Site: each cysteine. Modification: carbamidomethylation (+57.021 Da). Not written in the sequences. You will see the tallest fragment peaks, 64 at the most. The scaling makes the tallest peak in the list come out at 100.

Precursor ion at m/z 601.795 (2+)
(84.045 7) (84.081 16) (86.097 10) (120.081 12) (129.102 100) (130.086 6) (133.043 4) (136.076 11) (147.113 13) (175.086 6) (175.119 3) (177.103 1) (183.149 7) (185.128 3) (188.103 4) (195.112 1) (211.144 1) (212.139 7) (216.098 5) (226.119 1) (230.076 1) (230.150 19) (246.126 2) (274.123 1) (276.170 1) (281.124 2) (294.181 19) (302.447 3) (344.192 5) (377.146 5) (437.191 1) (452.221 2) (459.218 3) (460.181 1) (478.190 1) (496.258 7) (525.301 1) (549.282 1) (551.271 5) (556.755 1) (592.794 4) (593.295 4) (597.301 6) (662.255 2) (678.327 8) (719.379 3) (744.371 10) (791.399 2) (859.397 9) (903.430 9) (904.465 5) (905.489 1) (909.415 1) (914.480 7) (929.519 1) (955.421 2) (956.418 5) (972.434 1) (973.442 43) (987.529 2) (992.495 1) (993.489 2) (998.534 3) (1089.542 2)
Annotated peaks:
imm(K-17) 84.08
imm(F) 120.08
y1-18 129.10
y1-17 130.09
y1 147.11
b2-18 212.14
ND internal 230.08
b2 230.15
y2-18 276.17
y2 294.18
b3 344.19
NDF internal 377.15
b4 459.22
NDFT internal 478.19
y3 496.26
y8^2 551.27
prec-18^2 592.79
prec-18^2+i 593.30
y4 597.30
y5 744.37
y6 859.40
b7 909.42
y7-17 956.42
y7 973.44
Putative peptide: TKNDFTW(+15.99)FK, probability 90%
Modifications: oxidation on W7; Chemical formula: C57H79N13O16; Calculated monoisotopic mass: 1201.5768 Da; Backbone bonds with an ion: 8 of 8; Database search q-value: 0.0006; From protein: Complement factor H (CFH, P08603); Residues: 519-527; Taxon: Homo sapiens; Precursor neutral mass: 1201.575 Da

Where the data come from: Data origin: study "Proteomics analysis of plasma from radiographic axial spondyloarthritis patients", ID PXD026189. Derived from Homo sapiens. Experimental condition: material: depleted plasma; time: baseline; treatment: none (pre-treatment); clinical group: axial spondyloarthritis, responder. Protein digestion was performed with trypsin. Run on Q Exactive HF.